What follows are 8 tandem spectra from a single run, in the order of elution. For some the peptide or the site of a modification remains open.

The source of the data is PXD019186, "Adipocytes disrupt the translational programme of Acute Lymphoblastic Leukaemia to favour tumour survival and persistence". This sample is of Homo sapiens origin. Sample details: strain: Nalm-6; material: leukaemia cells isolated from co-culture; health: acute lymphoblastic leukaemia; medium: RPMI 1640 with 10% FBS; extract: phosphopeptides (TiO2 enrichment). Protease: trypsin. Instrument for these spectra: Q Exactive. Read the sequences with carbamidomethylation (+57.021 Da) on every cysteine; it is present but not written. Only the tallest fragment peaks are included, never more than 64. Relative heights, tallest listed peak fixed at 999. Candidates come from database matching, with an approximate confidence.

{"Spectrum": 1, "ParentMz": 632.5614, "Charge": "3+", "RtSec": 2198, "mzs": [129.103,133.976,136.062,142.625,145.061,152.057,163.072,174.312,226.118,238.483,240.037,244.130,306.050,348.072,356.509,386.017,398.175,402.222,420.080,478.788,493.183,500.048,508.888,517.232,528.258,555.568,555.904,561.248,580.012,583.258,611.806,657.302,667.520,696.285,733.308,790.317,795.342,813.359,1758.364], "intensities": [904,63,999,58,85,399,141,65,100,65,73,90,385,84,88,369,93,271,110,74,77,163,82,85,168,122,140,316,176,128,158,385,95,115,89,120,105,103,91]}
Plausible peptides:
- KFDHESS[Phospho]PGTDEDKS[Phospho]G	35%
- KFDHESS[Phospho]PGT[Phospho]DEDKSG	30%
- KFDHES[Phospho]SPGTDEDKS[Phospho]G	10%
- KFDHES[Phospho]SPGT[Phospho]DEDKSG	10%
- another sequence or form	15%
Peaks accounted for (top candidate): 145.061 y2-H3PO4, 493.183 y9^2+, 517.232 y5-H3PO4, 528.258 b4, 657.302 b5, 733.308 y7-H3PO4, 790.317 y8-H3PO4, 813.359 b7-H3PO4

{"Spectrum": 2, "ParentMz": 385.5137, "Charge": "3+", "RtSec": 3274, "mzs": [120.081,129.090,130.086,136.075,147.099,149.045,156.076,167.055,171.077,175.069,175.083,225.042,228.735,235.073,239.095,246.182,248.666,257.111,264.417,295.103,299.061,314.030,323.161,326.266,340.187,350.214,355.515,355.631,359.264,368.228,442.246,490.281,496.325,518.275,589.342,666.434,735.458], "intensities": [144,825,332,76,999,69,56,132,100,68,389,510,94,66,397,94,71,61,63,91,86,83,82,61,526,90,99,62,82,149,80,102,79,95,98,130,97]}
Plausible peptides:
- SSM[Oxidation]S[Phospho]GLHLVK	90%
Chemical formula: C45H80N13O18PS
Peaks accounted for: 130.086 y1-NH3, 175.069 b2, 246.182 y2, 248.666 y4^2+, 359.264 y3, 368.228 y7-H3PO4^2+, 496.325 y4, 666.434 y6, 735.458 y7-H3PO4

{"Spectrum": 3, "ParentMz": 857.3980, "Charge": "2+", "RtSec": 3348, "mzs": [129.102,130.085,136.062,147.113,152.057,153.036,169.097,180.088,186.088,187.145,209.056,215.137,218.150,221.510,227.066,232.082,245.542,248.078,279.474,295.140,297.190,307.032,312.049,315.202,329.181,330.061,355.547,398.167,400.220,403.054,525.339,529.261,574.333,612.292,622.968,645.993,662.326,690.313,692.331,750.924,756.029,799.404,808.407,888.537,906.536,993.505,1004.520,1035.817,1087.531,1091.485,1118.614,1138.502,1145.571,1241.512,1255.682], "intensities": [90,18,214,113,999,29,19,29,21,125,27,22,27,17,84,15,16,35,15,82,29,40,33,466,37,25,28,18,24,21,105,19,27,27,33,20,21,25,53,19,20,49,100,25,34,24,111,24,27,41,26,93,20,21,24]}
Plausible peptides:
- TLNAET[Phospho]PKSS[Phospho]PLPAK	90%
- TLNAET[Phospho]PKS[Phospho]SPLPAK	5%
Chemical formula: C68H118N18O29P2
Peaks accounted for (top candidate): 129.102 y1-H2O, 130.085 y1-NH3, 147.113 y1, 187.145 a2, 215.137 b2, 218.150 y2, 297.190 y3-H2O, 315.202 y3, 329.181 b3, 400.220 b4, 525.339 y5, 529.261 b5, 612.292 b6-H3PO4, 692.331 y6, 808.407 precursor-H3PO4^2+, 906.536 y9-H3PO4, 1004.520 y9, 1091.485 b10-H3PO4

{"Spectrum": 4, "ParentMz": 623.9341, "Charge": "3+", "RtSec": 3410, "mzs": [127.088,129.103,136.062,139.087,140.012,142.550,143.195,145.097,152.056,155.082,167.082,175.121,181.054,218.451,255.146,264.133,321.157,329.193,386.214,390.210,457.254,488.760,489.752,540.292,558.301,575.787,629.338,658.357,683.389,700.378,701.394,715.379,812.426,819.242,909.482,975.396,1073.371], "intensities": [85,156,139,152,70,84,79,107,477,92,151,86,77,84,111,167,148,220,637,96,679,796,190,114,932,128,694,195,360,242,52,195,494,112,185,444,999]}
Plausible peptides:
- [Gln->pyro-Glu]-QNSGDS[Phospho]HLGGGPAATAGGPR	50%
- [Gln->pyro-Glu]-QNS[Phospho]GDSHLGGGPAATAGGPR	40%
Peaks accounted for (top candidate): 127.088 internal GP-CO, 155.082 internal GP, 175.121 y1, 255.146 y2-NH3, 329.193 y3, 386.214 y4, 390.210 y9-H2O^2+, 457.254 y5, 540.292 y6-H2O, 558.301 y6, 629.338 y7, 700.378 y8, 975.396 b11-H3PO4, 1073.371 b11

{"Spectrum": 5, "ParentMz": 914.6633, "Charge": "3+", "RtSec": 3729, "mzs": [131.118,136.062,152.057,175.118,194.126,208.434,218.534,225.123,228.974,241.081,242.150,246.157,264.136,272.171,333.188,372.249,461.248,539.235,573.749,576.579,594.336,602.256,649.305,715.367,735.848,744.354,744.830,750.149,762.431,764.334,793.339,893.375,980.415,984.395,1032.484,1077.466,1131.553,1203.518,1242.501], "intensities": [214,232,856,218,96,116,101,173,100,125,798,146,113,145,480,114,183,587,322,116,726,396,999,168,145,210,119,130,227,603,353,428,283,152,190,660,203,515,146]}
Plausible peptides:
- LQEEGGGS[Phospho]DEEETGS[Phospho]PSEDGMQSAR	90%
- LQEEGGGSDEEET[Phospho]GS[Phospho]PSEDGMQSAR	5%
Chemical formula: C99H158N30O55P2S
Peaks accounted for (top candidate): 175.118 y1, 225.123 b2-NH3, 242.150 b2, 246.157 y2, 333.188 y3, 461.248 y4, 539.235 y10^2+, 573.749 y11-H3PO4^2+, 602.256 y12-H3PO4^2+, 649.305 y6, 764.334 y7, 893.375 y8, 980.415 y9, 984.395 b10-H3PO4, 1077.466 y10, 1203.518 y12-H3PO4

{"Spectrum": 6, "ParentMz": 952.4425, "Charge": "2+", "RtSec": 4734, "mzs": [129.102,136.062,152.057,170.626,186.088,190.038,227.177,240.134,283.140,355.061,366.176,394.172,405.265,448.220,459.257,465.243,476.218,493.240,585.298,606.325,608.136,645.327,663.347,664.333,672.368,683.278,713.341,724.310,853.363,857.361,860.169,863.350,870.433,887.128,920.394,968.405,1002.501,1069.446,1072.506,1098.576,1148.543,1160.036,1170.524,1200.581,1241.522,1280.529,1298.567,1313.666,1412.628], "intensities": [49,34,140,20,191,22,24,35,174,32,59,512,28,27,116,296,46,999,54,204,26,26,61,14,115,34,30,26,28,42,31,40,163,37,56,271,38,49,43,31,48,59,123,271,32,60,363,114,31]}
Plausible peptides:
- [Gln->pyro-Glu]-QPGQVIGATTPSTGS[Phospho]PTNK	98%
Chemical formula: C77H127N22O32P
Peaks accounted for: 129.102 y1-H2O, 186.088 internal GQ, 283.140 internal PGQ, 366.176 a4, 394.172 b4, 459.257 y4, 465.243 a5, 476.218 b5-NH3, 493.240 b5, 585.298 y6-H3PO4, 606.325 b6, 663.347 b7, 683.278 y6, 870.433 y9-H3PO4, 968.405 y9, 1069.446 y10, 1200.581 y13-H3PO4, 1298.567 y13, 1313.666 y14-H3PO4

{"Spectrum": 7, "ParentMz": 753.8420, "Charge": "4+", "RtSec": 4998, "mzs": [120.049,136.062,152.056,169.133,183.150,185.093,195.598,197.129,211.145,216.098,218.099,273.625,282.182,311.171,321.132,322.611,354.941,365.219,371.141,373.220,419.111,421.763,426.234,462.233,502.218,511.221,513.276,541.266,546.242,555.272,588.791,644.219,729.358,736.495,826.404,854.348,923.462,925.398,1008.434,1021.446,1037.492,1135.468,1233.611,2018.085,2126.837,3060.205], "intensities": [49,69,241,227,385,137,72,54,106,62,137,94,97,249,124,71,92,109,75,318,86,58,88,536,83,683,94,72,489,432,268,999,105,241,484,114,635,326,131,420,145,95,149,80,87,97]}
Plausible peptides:
- HGGS[Phospho]PQPLATTPLSQEPVNPPSEAS[Phospho]PTR	85%
- another sequence or form	15%
Chemical formula: C122H196N36O49P2
Peaks accounted for: 169.133 internal PV-CO, 183.150 internal PL-CO, 185.093 internal PS, 197.129 internal PV, 211.145 internal PL, 216.098 internal SQ, 273.625 b6-H3PO4^2+, 282.182 internal PLA, 311.171 internal PVN, 321.132 b4-H3PO4, 322.611 b6^2+, 371.141 b7^2+, 373.220 y3, 419.111 b4, 426.234 internal PLSQ, 462.233 y9-H3PO4^2+, 502.218 y9-H2O^2+, 511.221 y9^2+, 513.276 y5-H3PO4, 546.242 b6-H3PO4, 644.219 b6, 729.358 precursor-H3PO4^4+, 826.404 y8-H3PO4, 854.348 b8, 923.462 y9-H3PO4, 925.398 b9, 1008.434 b10-H2O, 1021.446 y9, 1037.492 y10-H3PO4, 1135.468 y10, 1233.611 y12-H3PO4

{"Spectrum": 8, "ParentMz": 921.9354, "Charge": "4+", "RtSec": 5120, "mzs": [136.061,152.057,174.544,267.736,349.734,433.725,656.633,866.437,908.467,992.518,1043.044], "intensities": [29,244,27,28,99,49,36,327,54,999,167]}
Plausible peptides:
- ITSVS[Phospho]TGNLCTEEQTPPPRPEAYPIPTQTYTR	15%
- ITS[Phospho]VSTGNLCTEEQTPPPRPEAYPIPTQTYTR	15%
- IT[Phospho]SVSTGNLCTEEQTPPPRPEAYPIPTQTYTR	10%
- ITSVSTGNLCT[Phospho]EEQTPPPRPEAYPIPTQTYTR	10%
- another sequence or form	50%
Peaks accounted for (top candidate): 433.725 y7^2+, 866.437 y7, 992.518 y17^2+, 1043.044 y18^2+